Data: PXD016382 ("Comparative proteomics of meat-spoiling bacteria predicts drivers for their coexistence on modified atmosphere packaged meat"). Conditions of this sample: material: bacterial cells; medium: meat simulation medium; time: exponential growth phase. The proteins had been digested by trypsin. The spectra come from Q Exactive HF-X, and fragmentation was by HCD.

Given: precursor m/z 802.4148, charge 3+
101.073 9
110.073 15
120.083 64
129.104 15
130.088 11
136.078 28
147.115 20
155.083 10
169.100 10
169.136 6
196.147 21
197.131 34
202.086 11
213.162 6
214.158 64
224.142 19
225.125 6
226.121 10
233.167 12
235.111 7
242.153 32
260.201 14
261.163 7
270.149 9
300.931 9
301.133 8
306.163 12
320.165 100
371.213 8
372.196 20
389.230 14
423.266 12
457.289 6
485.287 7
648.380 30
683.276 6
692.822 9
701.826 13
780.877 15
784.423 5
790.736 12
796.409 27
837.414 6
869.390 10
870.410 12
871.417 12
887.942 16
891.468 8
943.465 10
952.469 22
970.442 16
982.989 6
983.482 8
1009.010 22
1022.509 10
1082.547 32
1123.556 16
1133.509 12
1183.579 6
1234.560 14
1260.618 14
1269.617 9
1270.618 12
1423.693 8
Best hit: QLFLETLHYHTMNEPQYLK [0.99]
Calculated monoisotopic mass: 2404.1886 Da
Precursor mass error: +14.1 ppm
Intensity explained: 61%
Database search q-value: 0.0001
From protein: Type III restriction-modification system DNA endonuclease res (hsdR, A0A1Z5AXF8)
Position in protein: 372-390
Organism: Carnobacterium maltaromaticum
Stretches of unproven order: Q1-L2, N13-E14, P15-Q16
Ions assigned: 147.115 y1 | 260.201 y2 | 423.266 y3 | 648.380 y5 | 891.468 y7 | 1022.509 y8 | 1123.556 y9 | 1260.618 y10 | 1423.693 y11 | 780.877 y12++ | 837.414 y13++ | 887.942 y14++ | 952.469 y15++ | 1009.010 y16++ | 1082.547 y17++ | 242.153 b2 | 129.104 y1-H2O | 130.088 y1-NH3 | 943.465 y15-H2O++ | 224.142 b2-H2O | 225.125 b2-NH3 | 371.213 b3-H2O | 372.196 b3-NH3 | 485.287 b4-NH3 | 982.989 b16-H2O++ | 983.482 b16-NH3++ | 101.073 a1 | 214.158 a2 | 796.409 precursor-H2O+++ | 226.121 internal PQ | 233.167 internal LF-CO | 261.163 internal LF | 301.133 internal HY | 110.073 immonium H | 120.083 immonium F | 136.078 immonium Y
Probable co-eluting peptide: SNPATYTSVFDDMR (2+, m/z 802.37): 202.086 b2 | 306.163 y2 | 869.390 y7 | 970.442 y8 | 1133.509 y9 | 1234.560 y10